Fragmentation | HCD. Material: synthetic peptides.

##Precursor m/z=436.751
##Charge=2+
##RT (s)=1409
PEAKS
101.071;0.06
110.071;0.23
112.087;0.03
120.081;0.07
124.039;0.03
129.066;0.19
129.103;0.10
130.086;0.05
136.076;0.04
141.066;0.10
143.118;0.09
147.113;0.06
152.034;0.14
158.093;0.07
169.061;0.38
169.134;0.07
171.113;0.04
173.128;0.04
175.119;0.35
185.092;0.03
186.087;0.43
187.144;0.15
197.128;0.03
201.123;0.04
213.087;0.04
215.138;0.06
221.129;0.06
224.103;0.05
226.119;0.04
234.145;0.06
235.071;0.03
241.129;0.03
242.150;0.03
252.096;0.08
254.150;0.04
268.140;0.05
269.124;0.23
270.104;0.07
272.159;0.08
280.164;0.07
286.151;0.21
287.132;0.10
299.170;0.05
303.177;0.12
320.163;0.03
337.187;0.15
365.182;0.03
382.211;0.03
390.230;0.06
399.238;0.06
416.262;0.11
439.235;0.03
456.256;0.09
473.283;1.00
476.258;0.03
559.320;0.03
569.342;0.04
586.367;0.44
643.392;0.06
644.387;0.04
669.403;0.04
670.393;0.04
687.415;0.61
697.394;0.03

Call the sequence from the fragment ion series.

The precursor m/z of 436.751 at charge 2+ translates to a neutral mass of 871.487 Da.

With water plus a proton (19.018) as the starting point, the y ladder from the C-terminus reads:
y1 175.119: +156.101 = R
y2 303.177: +128.058 = Q
y3 416.262: +113.085 = L/I
y4 473.283: +57.021 = G
y5 586.367: +113.084 = L/I
y6 687.415: +101.048 = T
From the last y ion to the whole peptide (MH+): 185.08 = a gap that could be A + N, or G + Q

b series read N-terminus first; origin at a proton (1.007):
b2 186.087: +185.080 = a gap that could be A + N, or G + Q
b3 287.132: +101.045 = T

Result: <gap 185.080>TLGLQR, incomplete where a mass is shown. Each L may be isoleucine.

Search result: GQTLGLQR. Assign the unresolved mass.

GQ weighs 185.080, for the gap of 185.080.
Whole peptide: calculated 871.488 Da, measured 871.487.

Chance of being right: 0.99
Fragment ions: 175.12 is y1 | 303.18 is y2 | 416.26 is y3 | 473.28 is y4 | 586.37 is y5 | 687.42 is y6 | 186.09 is b2 | 287.13 is b3 | 286.15 is y2-NH3 | 399.24 is y3-NH3 | 456.26 is y4-NH3 | 569.34 is y5-NH3 | 669.40 is y6-H2O | 670.39 is y6-NH3 | 169.06 is b2-NH3 | 269.12 is b3-H2O | 382.21 is b4-H2O | 158.09 is a2 | 143.12 is internal LG-CO | 171.11 is internal LG | 187.14 is internal TL-CO | 197.13 is internal TL-H2O | 215.14 is internal TL | 242.15 is internal LQ | 254.15 is internal TLG-H2O | 272.16 is internal TLG | 299.17 is internal GLQ | 101.07 is Imm-Q | 112.09 is Imm-R-NH3